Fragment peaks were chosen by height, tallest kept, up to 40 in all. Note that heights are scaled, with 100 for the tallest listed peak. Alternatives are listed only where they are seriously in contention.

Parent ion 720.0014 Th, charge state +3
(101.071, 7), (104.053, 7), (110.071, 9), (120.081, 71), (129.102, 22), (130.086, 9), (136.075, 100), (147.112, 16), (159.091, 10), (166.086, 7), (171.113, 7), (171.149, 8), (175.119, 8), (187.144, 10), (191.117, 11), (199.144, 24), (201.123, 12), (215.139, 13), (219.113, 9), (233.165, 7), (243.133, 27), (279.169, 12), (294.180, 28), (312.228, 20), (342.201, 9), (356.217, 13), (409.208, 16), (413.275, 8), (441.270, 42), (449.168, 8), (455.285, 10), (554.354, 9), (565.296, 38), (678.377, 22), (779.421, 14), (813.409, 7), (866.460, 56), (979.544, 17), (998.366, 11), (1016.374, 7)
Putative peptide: FADDTYTDSYISTIGVDFK (prob. 0.99)
Modified residues: none; Monoisotopic mass: 2156.9790 Da; Precursor mass error: +1.6 ppm; Share of listed intensity explained: 67%; Stretches of unproven order: F1-A2, T5-S9, G15-V16
Interpreted peaks: 147.11 (y(1)), 294.18 (y(2)), 409.21 (y(3)), 565.30 (y(5)), 678.38 (y(6)), 779.42 (y(7)), 866.46 (y(8)), 979.54 (y(9)), 219.11 (b(2)), 449.17 (b(4)), 1016.37 (b(9)), 129.10 (y(1)-H2O), 130.09 (y(1)-NH3), 998.37 (b(9)-H2O), 191.12 (a(2)), 171.11 (internal-IG), 187.14 (internal-TI-CO), 201.12 (internal-IS), 215.14 (internal-TI), 120.08 (imm F), 136.08 (imm Y)

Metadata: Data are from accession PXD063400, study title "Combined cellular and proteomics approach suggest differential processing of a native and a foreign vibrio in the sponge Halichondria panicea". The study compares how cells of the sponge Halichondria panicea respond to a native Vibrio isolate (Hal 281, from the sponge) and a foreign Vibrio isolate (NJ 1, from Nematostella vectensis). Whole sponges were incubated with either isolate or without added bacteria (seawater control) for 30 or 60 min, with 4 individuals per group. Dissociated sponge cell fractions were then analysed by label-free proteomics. The sample: organism: Halichondria panicea; material: dissociated sponge cells. Proteins were subjected to digestion with trypsin. Fragmentation by HCD; spectra measured on Q Exactive Plus.